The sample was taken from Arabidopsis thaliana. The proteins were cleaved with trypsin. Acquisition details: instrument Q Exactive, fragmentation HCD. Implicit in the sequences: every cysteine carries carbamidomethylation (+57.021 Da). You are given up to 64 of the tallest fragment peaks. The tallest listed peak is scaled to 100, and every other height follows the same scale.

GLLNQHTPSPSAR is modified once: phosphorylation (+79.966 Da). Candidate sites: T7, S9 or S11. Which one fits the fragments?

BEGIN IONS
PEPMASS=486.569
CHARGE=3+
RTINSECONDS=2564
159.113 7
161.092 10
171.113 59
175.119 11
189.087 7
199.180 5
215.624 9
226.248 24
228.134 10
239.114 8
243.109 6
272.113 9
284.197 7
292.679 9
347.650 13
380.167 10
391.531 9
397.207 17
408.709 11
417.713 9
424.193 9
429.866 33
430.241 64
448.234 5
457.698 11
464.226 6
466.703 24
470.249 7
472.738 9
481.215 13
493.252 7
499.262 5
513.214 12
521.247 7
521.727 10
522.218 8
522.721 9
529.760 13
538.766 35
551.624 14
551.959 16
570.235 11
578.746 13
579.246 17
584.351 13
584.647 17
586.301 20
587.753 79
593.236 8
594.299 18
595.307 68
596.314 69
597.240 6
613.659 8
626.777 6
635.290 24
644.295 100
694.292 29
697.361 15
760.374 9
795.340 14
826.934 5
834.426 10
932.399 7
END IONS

With the modification at S9, the peptide reads GLLNQHTPS[+79.9663]PSAR. The evidence from y6++ at 347.650, y5 at 597.240 and y6 at 694.292 fits S9 and not T7. The ions y4++ at 215.624 and y4 at 430.241 fit S9 and not S11.

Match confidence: confident
Annotation: 175.119 (y1); 430.241 (y4); 215.624 (y4++); 597.240 (y5); 694.292 (y6); 347.650 (y6++); 795.340 (y7); 932.399 (y8); 466.703 (y8++); 587.753 (y10++); 644.295 (y11++); 429.866 (y11+++); 171.113 (b2); 284.197 (b3); 499.262 (y5-H3PO4); 596.314 (y6-H3PO4); 697.361 (y7-H3PO4); 834.426 (y8-H3PO4); 417.713 (y8-H3PO4++); 457.698 (y8-H2O++); 521.727 (y9-H2O++); 522.218 (y9-NH3++); 538.766 (y10-H3PO4++); 578.746 (y10-H2O++); 579.246 (y10-NH3++); 595.307 (y11-H3PO4++); 635.290 (y11-H2O++); 228.134 (LN internal); 239.114 (HT internal); 243.109 (NQ internal); 380.167 (NQH internal); 464.226 (QHTP internal); 481.215 (NQHT internal); 493.252 (LNQH internal); 522.721 (y9-NH3++ isotope)